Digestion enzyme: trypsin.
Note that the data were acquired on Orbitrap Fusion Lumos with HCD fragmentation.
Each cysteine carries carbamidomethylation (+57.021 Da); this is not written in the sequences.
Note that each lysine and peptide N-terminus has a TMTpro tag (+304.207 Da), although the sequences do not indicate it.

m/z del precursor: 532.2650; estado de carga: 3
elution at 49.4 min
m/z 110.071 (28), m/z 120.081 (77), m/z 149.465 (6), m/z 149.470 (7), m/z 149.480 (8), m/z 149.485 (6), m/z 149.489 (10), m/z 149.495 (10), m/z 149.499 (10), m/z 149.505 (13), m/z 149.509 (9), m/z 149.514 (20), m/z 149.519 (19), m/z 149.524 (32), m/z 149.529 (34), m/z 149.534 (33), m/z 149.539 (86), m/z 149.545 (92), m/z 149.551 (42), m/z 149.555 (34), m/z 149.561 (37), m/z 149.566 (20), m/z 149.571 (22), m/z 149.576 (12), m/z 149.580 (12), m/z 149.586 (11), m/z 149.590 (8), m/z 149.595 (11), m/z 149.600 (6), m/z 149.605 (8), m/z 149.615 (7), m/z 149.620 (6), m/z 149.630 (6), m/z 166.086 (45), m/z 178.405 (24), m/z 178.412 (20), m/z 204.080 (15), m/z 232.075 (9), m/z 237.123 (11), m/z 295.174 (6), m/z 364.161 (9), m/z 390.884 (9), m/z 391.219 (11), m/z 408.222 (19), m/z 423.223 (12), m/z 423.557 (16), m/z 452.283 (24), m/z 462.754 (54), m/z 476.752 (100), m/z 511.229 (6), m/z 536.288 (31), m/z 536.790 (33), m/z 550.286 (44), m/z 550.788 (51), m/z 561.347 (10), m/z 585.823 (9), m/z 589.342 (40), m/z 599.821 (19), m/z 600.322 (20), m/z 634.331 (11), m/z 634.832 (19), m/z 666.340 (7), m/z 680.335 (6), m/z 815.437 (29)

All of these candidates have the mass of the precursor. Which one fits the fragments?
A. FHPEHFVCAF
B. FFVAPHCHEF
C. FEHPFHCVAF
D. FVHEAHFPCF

Candidate A. b and y ions matched to peaks: 10 for A, 2 for B, 6 for C and 2 for D.

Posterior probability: 99%
Fragment matches: 110.07 = imm H, 120.08 = imm F, 166.09 = y1, 237.12 = y2, 295.17 = b2++, 364.16 = int HPE, 408.22 = b4++, 452.28 = b1, 476.75 = b5++, 511.23 = int PEHF, 550.29 = b6++, 550.79 = b6++ M+1, 561.35 = a2, 589.34 = b2, 599.82 = b7++, 600.32 = b7++ M+1, 815.44 = b4